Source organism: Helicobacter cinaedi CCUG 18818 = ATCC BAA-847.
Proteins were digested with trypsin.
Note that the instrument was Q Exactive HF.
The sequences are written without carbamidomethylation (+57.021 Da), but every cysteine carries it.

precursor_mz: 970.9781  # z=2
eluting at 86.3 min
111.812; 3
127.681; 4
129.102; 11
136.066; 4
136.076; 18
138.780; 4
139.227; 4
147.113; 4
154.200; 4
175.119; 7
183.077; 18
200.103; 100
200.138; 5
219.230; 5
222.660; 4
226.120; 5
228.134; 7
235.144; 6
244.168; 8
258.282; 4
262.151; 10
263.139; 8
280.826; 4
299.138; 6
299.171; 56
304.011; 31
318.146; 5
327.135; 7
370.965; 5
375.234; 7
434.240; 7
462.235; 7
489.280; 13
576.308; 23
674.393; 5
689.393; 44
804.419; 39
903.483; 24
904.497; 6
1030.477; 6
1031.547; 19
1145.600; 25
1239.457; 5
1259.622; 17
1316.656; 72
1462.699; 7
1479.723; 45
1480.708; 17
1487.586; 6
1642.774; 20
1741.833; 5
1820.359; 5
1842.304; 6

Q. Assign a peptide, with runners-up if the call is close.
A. AQVYYGNNQVDLSNLSR
Confidence: confident

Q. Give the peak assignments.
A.
  175.119 y1 +R
  262.151 y2 +S
  375.234 y3 +L
  489.280 y4 +N
  576.308 y5 +S
  689.393 y6 +L
  804.419 y7 +D
  903.483 y8 +V
  1031.547 y9 +Q
  1145.600 y10 +N
  1259.622 y11 +N
  1316.656 y12 +G
  1479.723 y13 +Y
  1642.774 y14 +Y
  1741.833 y15 +V
  200.103 b2 +AQ
  299.171 b3 +V
  462.235 b4 +Y
  1462.699 y13-NH3
  183.077 b2-NH3
  434.240 a4
  200.138 QV-CO internal
  228.134 QV internal
  235.144 VY-CO internal
  263.139 VY internal
  299.138 YY-CO internal
  327.135 YY internal
  136.076 imm. Y

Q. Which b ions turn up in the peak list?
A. b2, b3 and b4.